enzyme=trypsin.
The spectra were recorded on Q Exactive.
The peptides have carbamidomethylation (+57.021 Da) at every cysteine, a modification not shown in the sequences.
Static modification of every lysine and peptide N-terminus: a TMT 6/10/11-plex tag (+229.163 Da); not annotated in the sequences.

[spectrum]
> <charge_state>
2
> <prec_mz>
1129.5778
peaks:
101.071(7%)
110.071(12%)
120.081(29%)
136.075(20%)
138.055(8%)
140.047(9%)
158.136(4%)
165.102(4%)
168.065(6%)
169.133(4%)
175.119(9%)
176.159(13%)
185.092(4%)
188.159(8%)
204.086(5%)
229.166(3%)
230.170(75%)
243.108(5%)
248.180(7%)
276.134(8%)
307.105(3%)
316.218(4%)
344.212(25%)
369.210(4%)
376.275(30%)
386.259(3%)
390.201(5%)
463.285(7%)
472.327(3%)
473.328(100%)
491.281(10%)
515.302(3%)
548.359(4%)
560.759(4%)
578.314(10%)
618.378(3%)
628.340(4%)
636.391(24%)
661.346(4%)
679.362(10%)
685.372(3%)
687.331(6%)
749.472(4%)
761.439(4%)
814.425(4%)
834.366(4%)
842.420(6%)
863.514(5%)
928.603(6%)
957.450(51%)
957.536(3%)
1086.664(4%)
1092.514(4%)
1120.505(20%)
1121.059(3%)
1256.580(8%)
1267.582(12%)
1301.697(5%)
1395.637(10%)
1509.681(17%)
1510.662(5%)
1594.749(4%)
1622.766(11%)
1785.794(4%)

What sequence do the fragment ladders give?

The precursor's neutral mass is 2257.141 Da, given m/z 1129.5778 and charge 2+.

Beginning at water plus a proton (19.018), read the y ions from the C-terminus:
y1 376.275: +357.257 = K(+229.16)
y2 473.328: +97.053 = P
y3 636.391: +163.063 = Y
y4 749.472: +113.081 = L/I
y5 863.514: +114.042 = N
y 1301.697: +438.183 = an unresolved gap
From the last y ion to the whole peptide (MH+): 956.45 = an unresolved gap

b ions read from the N-terminal end; the starting point is a proton (1.007):
b1 344.212: +343.205 = N with the terminal +229.16
b2 491.281: +147.069 = F
b3 578.314: +87.033 = S
b4 679.362: +101.048 = T
b5 842.420: +163.058 = Y
b6 957.450: +115.030 = D
b7 1120.505: +163.055 = Y
b8 1267.582: +147.077 = F
b9 1395.637: +128.055 = Q
b10 1509.681: +114.044 = N
b11 1622.766: +113.085 = L/I
How far from the last b ion to MH+ minus water? 617.37 = an unresolved gap

The matched peptide is NFSTYDYFQNIYPK, calculated mass 2257.146 Da. Telling L from I takes more than these masses.

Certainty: confident, 99%
Matched peaks:
101.071  imm(Q)
120.081  imm(F)
136.075  imm(Y)
230.170  intact tag
243.108  int. QN
276.134  int. FQ
316.218  a1
344.212  b1
376.275  y1
463.285  a2
473.328  y2
491.281  b2
578.314  b3
618.378  y3-H2O
636.391  y3
661.346  b4-H2O
679.362  b4
749.472  y4
814.425  a5
842.420  b5
863.514  y5
957.450  b6
1092.514  a7
1120.505  b7
1121.059  prec-NH3++
1267.582  b8
1301.697  y8
1395.637  b9
1509.681  b10
1622.766  b11